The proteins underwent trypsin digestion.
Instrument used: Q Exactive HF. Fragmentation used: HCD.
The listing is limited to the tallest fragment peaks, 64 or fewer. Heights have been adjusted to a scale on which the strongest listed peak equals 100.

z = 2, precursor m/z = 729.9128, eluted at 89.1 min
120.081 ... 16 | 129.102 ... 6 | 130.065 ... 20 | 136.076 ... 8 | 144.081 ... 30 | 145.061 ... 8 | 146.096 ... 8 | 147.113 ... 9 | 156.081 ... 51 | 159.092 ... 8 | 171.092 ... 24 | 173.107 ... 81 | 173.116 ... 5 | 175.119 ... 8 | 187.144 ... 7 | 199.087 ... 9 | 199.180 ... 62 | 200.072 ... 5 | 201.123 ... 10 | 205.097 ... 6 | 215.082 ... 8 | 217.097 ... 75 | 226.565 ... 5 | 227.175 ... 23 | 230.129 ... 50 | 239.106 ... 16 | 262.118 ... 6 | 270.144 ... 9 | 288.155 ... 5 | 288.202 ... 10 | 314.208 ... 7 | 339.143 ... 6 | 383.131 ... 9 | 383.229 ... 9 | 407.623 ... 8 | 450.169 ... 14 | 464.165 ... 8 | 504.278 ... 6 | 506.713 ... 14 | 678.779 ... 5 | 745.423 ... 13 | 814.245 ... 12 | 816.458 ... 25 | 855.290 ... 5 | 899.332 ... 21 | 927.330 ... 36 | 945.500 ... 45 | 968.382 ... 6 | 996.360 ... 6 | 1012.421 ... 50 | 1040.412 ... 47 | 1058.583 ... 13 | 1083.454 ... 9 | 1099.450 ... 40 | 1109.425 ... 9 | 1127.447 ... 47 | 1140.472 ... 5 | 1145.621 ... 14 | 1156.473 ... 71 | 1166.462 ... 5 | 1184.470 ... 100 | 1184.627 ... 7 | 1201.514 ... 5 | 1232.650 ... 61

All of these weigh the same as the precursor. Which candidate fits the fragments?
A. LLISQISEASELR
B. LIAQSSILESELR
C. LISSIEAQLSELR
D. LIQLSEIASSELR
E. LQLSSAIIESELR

Choice C (LISSIEAQLSELR). The matched b and y ions number 5 for A, 5 for B, 11 for C, 5 for D and 3 for E.

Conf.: almost certain, 99%
Fragment assignments: y1 175.119, y2 288.202, y4 504.278, y6 745.423, y7 816.458, y8 945.500, y9 1058.583, y10 1145.621, y11 1232.650, b2 227.175, b3 314.208, b4-H2O 383.229, a2 199.180, internal-ISS-H2O 270.144, internal-ISS 288.155